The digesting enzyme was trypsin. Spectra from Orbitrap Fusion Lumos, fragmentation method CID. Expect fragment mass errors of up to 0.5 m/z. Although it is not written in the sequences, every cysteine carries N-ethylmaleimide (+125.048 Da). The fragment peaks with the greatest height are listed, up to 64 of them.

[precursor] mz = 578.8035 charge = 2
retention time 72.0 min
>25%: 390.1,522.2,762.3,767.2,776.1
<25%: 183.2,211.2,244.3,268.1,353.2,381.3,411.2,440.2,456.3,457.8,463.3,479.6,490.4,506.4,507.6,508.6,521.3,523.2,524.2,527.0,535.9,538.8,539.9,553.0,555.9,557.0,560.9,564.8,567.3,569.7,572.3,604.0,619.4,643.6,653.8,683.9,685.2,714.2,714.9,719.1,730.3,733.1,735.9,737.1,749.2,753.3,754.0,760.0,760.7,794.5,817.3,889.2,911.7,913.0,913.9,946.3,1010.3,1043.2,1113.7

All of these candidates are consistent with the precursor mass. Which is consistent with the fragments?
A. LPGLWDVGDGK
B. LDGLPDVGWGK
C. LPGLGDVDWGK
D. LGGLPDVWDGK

LPGLGDVDWGK, listed as C.

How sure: 99%
Peaks accounted for:
268.1: b3+
353.2: a4+
390.1: y3+
522.2: y10++
569.7: precursor-H2O++
604.0: y5+
719.1: y6+
749.2: b8-H2O+
767.2: b8+
776.1: y7+
889.2: y8+
946.3: y9+
1010.3: b10+
1043.2: y10+